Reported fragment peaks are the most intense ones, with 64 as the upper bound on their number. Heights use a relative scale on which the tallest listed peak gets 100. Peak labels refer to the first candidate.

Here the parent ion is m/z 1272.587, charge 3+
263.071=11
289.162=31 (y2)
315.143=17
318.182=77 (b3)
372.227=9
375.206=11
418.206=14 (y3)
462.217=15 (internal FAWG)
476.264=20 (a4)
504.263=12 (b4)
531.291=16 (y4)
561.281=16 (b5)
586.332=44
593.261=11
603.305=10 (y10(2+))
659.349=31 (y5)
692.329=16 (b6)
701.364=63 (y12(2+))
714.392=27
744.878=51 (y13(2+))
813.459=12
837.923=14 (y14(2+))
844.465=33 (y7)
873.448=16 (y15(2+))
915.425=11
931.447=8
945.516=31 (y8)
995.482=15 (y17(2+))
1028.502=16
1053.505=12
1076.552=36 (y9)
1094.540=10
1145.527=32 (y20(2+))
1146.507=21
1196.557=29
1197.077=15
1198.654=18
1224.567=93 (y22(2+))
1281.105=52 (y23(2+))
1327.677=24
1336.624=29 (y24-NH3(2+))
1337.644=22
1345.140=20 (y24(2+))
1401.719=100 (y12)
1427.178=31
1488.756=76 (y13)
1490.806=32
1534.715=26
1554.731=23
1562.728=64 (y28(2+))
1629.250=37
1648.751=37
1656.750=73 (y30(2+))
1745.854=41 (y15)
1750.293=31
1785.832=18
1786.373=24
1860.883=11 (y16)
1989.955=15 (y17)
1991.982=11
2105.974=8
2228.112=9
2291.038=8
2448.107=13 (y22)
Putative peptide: VFAWGMGTNYQLGTGQDEDAWSPVEMTGKQLENR - 0.99
Monoisotopic mass: 3814.7356 Da
Intensity explained: 65%
Order not shown by the fragments: V1-A3, G7-Y10, G13-T14, G15-D17, P23-V24, G28-K29, N33-R34

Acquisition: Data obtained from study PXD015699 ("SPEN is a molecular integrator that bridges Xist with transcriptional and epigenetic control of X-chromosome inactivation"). In terms of species, the sample is from Mus musculus. Recorded for this sample: material: nuclear extract; extract: GFP-trap immunoprecipitate. Protein digestion was performed with trypsin. MS/MS on Q Exactive HF-X, fragmentation by HCD.